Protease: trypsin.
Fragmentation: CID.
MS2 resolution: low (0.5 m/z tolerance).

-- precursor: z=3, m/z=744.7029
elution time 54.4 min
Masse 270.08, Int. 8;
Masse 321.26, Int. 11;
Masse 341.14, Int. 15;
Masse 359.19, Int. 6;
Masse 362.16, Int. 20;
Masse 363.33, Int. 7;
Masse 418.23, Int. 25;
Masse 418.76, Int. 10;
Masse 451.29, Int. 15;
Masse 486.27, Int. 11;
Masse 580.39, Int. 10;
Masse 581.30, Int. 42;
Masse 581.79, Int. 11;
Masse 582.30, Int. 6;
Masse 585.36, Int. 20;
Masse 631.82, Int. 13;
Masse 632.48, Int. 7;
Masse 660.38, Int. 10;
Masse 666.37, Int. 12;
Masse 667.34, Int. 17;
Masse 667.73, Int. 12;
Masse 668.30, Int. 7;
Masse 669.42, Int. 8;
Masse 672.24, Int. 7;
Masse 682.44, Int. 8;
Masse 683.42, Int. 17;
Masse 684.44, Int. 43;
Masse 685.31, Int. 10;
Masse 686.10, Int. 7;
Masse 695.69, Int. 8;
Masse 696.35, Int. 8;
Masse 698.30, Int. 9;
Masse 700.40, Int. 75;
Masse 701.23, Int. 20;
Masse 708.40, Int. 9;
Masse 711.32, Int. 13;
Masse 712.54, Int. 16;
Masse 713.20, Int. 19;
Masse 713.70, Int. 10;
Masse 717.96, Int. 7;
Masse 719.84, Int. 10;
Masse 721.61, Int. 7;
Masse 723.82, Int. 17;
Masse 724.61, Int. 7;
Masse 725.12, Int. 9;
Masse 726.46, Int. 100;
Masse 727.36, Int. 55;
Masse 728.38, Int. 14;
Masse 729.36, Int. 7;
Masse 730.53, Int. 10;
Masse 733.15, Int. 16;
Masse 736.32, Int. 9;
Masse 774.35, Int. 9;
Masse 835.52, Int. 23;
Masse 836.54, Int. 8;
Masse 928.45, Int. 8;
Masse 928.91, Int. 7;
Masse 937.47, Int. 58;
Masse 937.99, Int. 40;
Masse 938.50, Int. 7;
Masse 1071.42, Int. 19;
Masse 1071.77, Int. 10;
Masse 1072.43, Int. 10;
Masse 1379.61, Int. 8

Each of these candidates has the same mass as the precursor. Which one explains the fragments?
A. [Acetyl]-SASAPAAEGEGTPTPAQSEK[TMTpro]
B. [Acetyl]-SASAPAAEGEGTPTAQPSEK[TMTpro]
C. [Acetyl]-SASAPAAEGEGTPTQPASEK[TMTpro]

The answer is C.

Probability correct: 99%
Matched peaks:
- y16²⁺, 937.47
- y8²⁺, 581.30
- y5²⁺, 418.23
- y5, 835.52
- b12, 1071.42
- y3, 667.34
- b4-H2O, 341.14
- y1, 451.29
- y9²⁺, 631.82
- y2, 580.39
- y10²⁺, 660.38
- y11²⁺, 725.12
- b17-H2O²⁺, 774.35
- b3-H2O, 270.08
- y16-H2O²⁺, 928.45
- b15-H2O, 1379.61
- y5 isotope, 836.54
- b4, 359.19